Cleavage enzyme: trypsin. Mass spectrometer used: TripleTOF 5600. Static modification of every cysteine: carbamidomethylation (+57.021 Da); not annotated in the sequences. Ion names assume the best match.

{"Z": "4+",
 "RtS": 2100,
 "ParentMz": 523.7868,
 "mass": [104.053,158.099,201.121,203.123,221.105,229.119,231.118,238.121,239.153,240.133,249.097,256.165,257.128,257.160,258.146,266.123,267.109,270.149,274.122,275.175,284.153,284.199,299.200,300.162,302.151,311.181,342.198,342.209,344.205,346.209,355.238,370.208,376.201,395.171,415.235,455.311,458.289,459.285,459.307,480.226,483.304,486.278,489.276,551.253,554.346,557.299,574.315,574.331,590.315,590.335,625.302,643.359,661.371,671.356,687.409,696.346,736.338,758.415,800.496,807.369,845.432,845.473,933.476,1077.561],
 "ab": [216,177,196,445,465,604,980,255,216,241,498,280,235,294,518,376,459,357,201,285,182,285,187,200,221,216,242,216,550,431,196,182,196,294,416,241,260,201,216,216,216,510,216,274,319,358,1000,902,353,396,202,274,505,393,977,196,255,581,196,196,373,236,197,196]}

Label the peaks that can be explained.
  275.175 y2
  346.209 y3
  459.285 y4
  574.315 y5
  687.409 y6
  800.496 y7
  231.118 b2
  344.205 b3
  415.235 b4
  486.278 b5
  671.356 b8
  258.146 y2-NH3
  557.299 y5-NH3
  203.123 a2
  643.359 a8
  256.165 internal LAA
  257.128 internal AAGG
  284.199 internal VLA
  355.238 internal QLL
  370.208 internal QQL
  395.171 internal EHQ
  104.053 imm(M)

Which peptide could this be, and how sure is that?
MVLAAAGGVEHQQLLDLAQK [0.99]

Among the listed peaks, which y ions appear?
y2, y3, y4, y5, y6 and y7.

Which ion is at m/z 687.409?
Ion y6 is the peak at m/z 687.409: the last 6 residues (LDLAQK), charge 1+.

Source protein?
Cytochrome b-c1 complex subunit 1, mitochondrial (Uqcrc1, Q9CZ13), residues 229 to 248.

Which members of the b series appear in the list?
b2, b3, b4, b5 and b8.